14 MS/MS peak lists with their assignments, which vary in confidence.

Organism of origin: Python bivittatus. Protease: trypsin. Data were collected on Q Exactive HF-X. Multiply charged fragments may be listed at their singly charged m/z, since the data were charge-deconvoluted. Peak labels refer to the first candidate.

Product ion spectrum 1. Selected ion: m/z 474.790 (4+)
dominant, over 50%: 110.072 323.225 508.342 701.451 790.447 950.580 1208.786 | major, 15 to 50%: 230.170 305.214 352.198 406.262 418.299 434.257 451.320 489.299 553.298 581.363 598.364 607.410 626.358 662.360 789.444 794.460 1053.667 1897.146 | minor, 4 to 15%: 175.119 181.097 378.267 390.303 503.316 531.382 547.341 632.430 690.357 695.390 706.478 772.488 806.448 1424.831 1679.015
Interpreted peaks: no ion series assigned
Ranking: unassigned

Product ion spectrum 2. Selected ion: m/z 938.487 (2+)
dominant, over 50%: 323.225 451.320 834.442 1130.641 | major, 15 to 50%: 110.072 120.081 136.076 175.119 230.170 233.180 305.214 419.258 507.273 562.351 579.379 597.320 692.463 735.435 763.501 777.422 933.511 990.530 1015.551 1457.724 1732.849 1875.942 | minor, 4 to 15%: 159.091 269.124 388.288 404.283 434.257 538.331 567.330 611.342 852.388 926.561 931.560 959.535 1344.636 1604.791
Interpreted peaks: no ion series assigned
Ranking: unknown

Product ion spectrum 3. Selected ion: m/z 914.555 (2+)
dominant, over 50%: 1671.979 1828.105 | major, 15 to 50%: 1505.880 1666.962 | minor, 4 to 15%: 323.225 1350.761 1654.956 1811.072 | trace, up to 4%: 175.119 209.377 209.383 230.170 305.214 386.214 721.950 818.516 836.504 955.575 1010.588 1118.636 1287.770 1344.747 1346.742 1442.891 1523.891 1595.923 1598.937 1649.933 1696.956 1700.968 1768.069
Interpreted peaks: no ion series assigned
Ranking: no peptide assigned

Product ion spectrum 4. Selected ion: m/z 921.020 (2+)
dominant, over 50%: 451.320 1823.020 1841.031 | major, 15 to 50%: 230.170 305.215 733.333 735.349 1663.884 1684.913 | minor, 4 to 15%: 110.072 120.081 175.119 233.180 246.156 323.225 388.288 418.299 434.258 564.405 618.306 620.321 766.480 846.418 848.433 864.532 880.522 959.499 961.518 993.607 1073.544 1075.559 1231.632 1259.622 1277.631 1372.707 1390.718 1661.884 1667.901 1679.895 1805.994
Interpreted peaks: 305.215 cleaved tag, 434.258 b1+, 451.320 y1+, 564.405 y2+, 848.433 b5+, 880.522 y5+, 961.518 b6+, 993.607 y6+, 1259.622 b9-H2O+, 1277.631 b9+, 1372.707 b10-H2O+, 1390.718 b10+, 1841.031 p+
Ranking:
* [+304.2071]-EEPTSIMNAIK[+304.2071] (medium)

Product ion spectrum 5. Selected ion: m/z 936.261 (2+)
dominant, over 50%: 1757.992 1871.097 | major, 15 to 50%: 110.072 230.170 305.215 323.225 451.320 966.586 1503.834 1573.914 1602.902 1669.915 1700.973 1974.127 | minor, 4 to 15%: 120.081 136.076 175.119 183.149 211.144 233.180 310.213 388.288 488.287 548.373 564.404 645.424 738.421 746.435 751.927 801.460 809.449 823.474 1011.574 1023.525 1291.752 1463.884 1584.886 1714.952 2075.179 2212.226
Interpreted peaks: no ion series assigned
Ranking: not identified

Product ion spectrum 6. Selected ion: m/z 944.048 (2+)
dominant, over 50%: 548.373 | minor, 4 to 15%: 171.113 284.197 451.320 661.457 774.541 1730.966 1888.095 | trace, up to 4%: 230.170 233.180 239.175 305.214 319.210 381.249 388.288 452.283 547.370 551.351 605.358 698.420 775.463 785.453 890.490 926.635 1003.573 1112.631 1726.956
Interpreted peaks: no ion series assigned
Ranking: none found

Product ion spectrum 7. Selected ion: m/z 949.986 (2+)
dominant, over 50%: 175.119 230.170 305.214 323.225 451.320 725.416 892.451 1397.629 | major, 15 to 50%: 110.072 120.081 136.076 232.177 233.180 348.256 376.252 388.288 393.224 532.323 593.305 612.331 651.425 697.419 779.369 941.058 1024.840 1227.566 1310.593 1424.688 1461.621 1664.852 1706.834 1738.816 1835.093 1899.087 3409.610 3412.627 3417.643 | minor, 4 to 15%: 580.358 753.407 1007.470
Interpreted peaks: no ion series assigned
Ranking: unassigned

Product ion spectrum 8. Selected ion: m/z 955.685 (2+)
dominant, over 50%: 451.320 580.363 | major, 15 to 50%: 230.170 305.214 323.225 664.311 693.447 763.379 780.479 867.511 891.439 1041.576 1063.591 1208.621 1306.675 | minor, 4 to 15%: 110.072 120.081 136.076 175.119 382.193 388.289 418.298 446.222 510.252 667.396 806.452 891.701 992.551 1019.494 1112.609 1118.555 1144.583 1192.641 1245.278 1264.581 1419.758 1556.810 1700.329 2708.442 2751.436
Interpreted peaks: no ion series assigned
Ranking: not identified

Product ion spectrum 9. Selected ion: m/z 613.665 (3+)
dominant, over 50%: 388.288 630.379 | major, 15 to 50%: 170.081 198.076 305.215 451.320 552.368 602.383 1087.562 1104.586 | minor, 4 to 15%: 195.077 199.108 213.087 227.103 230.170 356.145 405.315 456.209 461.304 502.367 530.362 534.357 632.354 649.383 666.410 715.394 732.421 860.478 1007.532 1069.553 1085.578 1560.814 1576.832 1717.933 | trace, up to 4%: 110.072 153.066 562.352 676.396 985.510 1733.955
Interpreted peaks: no ion series assigned
Ranking: none found

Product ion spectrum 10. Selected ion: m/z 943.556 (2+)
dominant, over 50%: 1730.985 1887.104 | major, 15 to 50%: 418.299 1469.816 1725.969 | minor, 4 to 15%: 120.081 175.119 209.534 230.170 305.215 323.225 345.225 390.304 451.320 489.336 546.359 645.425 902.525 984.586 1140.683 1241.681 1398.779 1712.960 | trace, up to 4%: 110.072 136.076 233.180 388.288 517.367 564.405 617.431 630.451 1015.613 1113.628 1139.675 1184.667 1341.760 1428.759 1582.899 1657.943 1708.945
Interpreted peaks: 136.076 immonium Y, 305.215 cleaved tag, 390.304 a1+, 418.299 b1+, 451.320 y1+, 489.336 b2+, 617.431 a3+, 645.425 b3+, 902.525 b5+, 984.586 y5+, 1015.613 b6+, 1241.681 y7+
Ranking:
* [+304.2071]-LAREQLQEYK[+304.2071] (low)

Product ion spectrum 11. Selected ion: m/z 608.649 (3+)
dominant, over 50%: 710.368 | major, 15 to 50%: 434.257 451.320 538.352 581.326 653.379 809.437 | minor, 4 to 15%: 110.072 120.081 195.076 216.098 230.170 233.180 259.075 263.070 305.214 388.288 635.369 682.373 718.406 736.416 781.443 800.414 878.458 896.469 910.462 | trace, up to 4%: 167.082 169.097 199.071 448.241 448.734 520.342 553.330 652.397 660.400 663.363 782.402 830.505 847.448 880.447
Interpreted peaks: 120.081 immonium F, 305.214 cleaved tag, 451.320 y1+, 781.443 b4+, 878.458 b5-H2O+, 896.469 b5+, 910.462 y5-H2O+
Ranking:
* [+304.2071]-ISEFDNM[+15.9949]SEK[+304.2071] (low)
* [+304.2071]-ISEFDNM[+15.9949]ESK[+304.2071] (very low)
The peaks leave doubt about the order of one residue pair.

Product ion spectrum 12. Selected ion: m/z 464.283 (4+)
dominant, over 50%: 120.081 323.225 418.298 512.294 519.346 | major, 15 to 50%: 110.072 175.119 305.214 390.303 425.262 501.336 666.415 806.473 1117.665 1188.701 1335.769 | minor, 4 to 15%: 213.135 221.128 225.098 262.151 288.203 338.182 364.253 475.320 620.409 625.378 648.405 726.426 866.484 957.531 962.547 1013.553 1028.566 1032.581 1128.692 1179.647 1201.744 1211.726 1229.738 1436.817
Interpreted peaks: no ion series assigned
Ranking: no confident match

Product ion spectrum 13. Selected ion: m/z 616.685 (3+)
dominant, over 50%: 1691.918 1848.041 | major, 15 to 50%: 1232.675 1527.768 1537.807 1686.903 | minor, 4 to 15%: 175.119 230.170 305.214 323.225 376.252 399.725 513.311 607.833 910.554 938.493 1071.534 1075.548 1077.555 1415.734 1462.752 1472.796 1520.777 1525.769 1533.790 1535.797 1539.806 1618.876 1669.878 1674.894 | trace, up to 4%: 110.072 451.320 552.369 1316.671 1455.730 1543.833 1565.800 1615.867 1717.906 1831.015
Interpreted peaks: 110.072 immonium H, 305.214 cleaved tag, 376.252 b1+, 451.320 y1+, 513.311 b2+, 552.369 y2+, 910.554 b5+, 938.493 y5+, 1472.796 y9+, 1848.041 p+
Ranking:
* [+304.2071]-AHLQRPC[+57.0215]ETK[+304.2071] (medium)

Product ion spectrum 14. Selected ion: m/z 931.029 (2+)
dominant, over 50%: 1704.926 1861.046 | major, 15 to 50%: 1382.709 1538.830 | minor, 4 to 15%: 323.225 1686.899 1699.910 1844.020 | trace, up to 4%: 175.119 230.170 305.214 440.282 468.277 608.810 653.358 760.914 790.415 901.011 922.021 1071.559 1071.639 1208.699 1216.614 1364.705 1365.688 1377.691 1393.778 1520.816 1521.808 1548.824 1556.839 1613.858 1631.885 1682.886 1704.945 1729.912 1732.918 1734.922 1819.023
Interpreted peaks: no ion series assigned
Ranking: no reliable match